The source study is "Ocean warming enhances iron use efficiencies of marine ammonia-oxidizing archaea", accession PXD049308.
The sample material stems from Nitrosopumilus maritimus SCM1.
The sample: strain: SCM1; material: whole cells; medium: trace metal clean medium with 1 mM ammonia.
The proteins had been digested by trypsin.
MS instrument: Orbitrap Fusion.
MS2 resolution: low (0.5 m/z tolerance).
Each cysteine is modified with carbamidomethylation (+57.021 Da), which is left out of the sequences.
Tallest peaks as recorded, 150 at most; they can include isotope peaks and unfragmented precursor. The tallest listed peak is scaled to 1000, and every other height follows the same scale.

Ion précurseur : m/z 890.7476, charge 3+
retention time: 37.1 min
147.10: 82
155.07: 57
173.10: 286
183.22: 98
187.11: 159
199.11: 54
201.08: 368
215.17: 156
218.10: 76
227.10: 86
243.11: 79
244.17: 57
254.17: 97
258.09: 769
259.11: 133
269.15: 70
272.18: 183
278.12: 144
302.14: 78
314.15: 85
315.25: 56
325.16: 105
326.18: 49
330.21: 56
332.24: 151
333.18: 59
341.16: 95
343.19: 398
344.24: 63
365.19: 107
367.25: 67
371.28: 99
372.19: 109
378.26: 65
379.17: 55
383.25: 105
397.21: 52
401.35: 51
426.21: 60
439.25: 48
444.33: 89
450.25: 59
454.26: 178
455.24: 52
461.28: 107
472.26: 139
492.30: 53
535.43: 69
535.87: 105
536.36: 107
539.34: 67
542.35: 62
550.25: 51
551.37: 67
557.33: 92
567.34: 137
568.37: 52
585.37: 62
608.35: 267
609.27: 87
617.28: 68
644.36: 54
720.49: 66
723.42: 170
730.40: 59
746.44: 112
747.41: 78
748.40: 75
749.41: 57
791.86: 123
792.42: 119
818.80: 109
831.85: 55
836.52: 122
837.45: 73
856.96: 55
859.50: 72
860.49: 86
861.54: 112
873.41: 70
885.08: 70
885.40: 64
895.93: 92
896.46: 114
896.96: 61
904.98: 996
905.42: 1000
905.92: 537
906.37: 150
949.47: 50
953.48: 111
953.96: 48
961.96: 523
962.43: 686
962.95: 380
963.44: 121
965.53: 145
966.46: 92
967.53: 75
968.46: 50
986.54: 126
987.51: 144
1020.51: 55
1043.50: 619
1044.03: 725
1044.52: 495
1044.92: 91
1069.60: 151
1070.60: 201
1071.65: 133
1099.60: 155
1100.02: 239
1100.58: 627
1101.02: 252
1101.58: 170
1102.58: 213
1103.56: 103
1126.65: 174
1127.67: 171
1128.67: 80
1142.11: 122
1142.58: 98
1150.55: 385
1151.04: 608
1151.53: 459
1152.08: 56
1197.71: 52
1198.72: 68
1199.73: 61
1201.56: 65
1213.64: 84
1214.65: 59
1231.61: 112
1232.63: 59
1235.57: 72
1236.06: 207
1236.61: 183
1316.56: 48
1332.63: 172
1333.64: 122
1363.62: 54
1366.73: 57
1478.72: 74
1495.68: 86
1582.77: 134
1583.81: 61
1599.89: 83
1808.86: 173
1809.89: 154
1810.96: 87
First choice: AEGLTLYNPESYTEHEIDFENAK (0.99)
Modified residues: none
Molecular formula: C118H172N28O43
Monoisotopic mass: 2669.2133 Da
Precursor mass error: +2.9 ppm
Cleavages seen: 20 of 22
Precursor neutral mass: 2669.221 Da
Order not fixed by the main ion series: A1-E2, P9-E10
Assignments: 904.98 -> y15++, 258.09 -> b3, 1043.50 -> y17++, 961.96 -> y16++, 343.19 -> a4, 1150.55 -> y19++, 201.08 -> b2, 173.10 -> a2, 608.35 -> y5, 1100.02 -> y18++, 1102.58 -> y9, 1236.06 -> y21++, 1070.60 -> b10-H2O, 454.26 -> b5-H2O, 1808.86 -> y15, 1332.63 -> y11, 723.42 -> y6, 1809.89 -> y15 iso1, 332.24 -> y3, 965.53 -> y8, 472.26 -> b5, 567.34 -> b6-H2O, 1582.77 -> y13, 1071.65 -> b10-H2O iso1, 791.86 -> y13++, 836.52 -> y7, 1333.64 -> y11 iso1, 1231.61 -> y10, 461.28 -> y4, 1103.56 -> y9 iso1, 371.28 -> b4, 966.46 -> y8 iso1, 557.33 -> a6, 444.33 -> a5 or y4-NH3, 609.27 -> y5 iso1, 1495.68 -> y12, 314.15 -> y3-H2O, 1213.64 -> y10-H2O, 147.10 -> y1, 218.10 -> y2, 837.45 -> y7 iso1, 585.37 -> b6, 1583.81 -> y13 iso1, 1232.63 -> y10 iso1, 730.40 -> b7-H2O, 568.37 -> b6-H2O iso1, 455.24 -> b5-H2O iso1